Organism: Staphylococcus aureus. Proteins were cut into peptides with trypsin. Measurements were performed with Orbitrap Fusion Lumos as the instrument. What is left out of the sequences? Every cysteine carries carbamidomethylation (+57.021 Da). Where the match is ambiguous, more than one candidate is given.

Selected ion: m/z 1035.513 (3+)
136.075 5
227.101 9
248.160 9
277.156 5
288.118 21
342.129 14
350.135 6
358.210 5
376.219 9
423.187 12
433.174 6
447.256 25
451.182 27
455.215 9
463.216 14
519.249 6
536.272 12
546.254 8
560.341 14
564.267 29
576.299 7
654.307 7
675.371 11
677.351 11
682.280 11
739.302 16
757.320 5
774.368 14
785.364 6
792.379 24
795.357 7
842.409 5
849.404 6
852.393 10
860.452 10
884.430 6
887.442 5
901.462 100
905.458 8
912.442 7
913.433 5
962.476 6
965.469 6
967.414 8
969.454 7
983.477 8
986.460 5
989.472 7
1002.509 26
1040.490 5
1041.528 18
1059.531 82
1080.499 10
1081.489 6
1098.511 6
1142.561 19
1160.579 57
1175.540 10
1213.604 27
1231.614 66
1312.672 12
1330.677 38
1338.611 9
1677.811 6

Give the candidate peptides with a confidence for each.
1. TADYIIDLGPEGGSGGGTIVATGTPEDIAQTK, secure

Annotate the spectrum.
y2 248.160, y3 376.219, y4 447.256, y5 560.341, y6 675.371, y8 901.462, y9 1002.509, y11 1160.579, y12 1231.614, y13 1330.677, b3 288.118, b4 451.182, b5 564.267, b6 677.351, b7 792.379, b8 905.458, b9 962.476, b10 1059.531, y3-H2O 358.210, y8-NH3 884.430, y11-H2O 1142.561, y12-H2O 1213.604, y13-H2O 1312.672, b4-H2O 433.174, b5-H2O 546.254, b7-H2O 774.368, b8-H2O 887.442, b10-H2O 1041.528, a4 423.187, a5 536.272, int. PE 227.101, int. YI 277.156, int. PED 342.129, int. ADY 350.135, int. PEDI 455.215, int. ADYI 463.216, int. PEDIAQ 654.307, imm(Y) 136.075